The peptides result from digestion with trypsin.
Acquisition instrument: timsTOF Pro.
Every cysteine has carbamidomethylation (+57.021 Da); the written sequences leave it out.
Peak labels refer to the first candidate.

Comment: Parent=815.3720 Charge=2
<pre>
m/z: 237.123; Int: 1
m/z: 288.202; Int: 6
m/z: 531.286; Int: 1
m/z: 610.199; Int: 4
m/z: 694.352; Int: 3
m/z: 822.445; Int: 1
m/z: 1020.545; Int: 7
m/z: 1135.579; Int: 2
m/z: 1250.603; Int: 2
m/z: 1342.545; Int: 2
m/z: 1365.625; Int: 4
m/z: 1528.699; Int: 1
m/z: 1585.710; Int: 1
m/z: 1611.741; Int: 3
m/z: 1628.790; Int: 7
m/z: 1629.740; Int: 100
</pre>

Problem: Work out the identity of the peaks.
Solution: a2 (237.123); y2 (288.202); y4 (531.286); b5 (610.199); y5 (694.352); y6 (822.445); y8 (1020.545); y9 (1135.579); y10 (1250.603); b11 (1342.545); y11 (1365.625); y12 (1528.699); p (1629.740)

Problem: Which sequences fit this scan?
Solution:
- TYDDDPTKYQDLR (0.98)